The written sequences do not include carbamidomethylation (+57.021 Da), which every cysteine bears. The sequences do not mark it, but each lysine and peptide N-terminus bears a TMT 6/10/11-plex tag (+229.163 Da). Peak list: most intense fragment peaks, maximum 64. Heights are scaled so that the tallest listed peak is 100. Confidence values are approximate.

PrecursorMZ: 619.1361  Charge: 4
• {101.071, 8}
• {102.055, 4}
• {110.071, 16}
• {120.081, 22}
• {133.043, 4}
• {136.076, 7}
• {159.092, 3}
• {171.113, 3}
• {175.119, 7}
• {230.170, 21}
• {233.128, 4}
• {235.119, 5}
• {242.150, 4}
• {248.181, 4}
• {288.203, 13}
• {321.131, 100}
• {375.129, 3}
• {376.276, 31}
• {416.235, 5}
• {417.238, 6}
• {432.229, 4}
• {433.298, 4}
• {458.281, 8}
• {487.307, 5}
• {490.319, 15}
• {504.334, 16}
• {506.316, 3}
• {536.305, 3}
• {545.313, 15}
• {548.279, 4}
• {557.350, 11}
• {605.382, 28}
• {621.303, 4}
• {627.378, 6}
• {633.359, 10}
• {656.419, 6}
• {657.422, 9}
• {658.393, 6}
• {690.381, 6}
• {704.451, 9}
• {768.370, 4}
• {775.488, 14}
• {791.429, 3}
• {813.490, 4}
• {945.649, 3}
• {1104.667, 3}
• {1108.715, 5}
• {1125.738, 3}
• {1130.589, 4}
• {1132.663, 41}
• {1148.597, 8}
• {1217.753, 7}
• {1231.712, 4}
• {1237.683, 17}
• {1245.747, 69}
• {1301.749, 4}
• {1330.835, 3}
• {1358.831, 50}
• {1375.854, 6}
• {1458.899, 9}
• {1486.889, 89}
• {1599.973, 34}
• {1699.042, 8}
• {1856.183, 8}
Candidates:
1. SLEKSELIQLVAVTQK, 0.99
Formula: C103[13C]12H200N23[15N]3O32
Calculated monoisotopic mass: 2472.5136 Da
Mass error: +0.7 ppm
Cleavages seen: 10 of 15
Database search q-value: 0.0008
From protein: Exocyst complex component 7 (EXOC7, Q9UPT5)
Organism: Homo sapiens
Order not fixed by the main ion series: S1-E6
Ions assigned:
• {101.071, 8} = Imm-Q
• {102.055, 4} = Imm-E
• {110.071, 16} = unassigned
• {120.081, 22} = unassigned
• {133.043, 4} = unassigned
• {136.076, 7} = unassigned
• {159.092, 3} = unassigned
• {171.113, 3} = internal VA
• {175.119, 7} = unassigned
• {230.170, 21} = whole tag
• {233.128, 4} = unassigned
• {235.119, 5} = unassigned
• {242.150, 4} = internal IQ
• {248.181, 4} = unassigned
• {288.203, 13} = unassigned
• {321.131, 100} = unassigned
• {375.129, 3} = unassigned
• {376.276, 31} = y1
• {416.235, 5} = unassigned
• {417.238, 6} = unassigned
• {432.229, 4} = unassigned
• {433.298, 4} = unassigned
• {458.281, 8} = unassigned
• {487.307, 5} = y2-17
• {490.319, 15} = unassigned
• {504.334, 16} = y2
• {506.316, 3} = unassigned
• {536.305, 3} = unassigned
• {545.313, 15} = unassigned
• {548.279, 4} = unassigned
• {557.350, 11} = unassigned
• {605.382, 28} = y3
• {621.303, 4} = unassigned
• {627.378, 6} = unassigned
• {633.359, 10} = unassigned
• {656.419, 6} = unassigned
• {657.422, 9} = unassigned
• {658.393, 6} = unassigned
• {690.381, 6} = unassigned
• {704.451, 9} = y4
• {768.370, 4} = unassigned
• {775.488, 14} = y5
• {791.429, 3} = unassigned
• {813.490, 4} = unassigned
• {945.649, 3} = unassigned
• {1104.667, 3} = a6
• {1108.715, 5} = unassigned
• {1125.738, 3} = unassigned
• {1130.589, 4} = unassigned
• {1132.663, 41} = b6
• {1148.597, 8} = unassigned
• {1217.753, 7} = a7
• {1231.712, 4} = unassigned
• {1237.683, 17} = unassigned
• {1245.747, 69} = b7
• {1301.749, 4} = unassigned
• {1330.835, 3} = a8
• {1358.831, 50} = b8
• {1375.854, 6} = unassigned
• {1458.899, 9} = a9
• {1486.889, 89} = b9
• {1599.973, 34} = b10
• {1699.042, 8} = b11
• {1856.183, 8} = unassigned

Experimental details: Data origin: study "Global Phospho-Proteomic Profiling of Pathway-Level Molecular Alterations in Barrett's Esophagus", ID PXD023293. The sample was sourced from Homo sapiens. Experimental condition: material: esophageal biopsy; multiplexed: Barrett's esophagus, paired adjacent normal and non-Barrett's control biopsies. Digestion enzyme: trypsin. Instrument = Q Exactive HF-X. Fragments with a clear isotope pattern were recalculated as singly charged ions.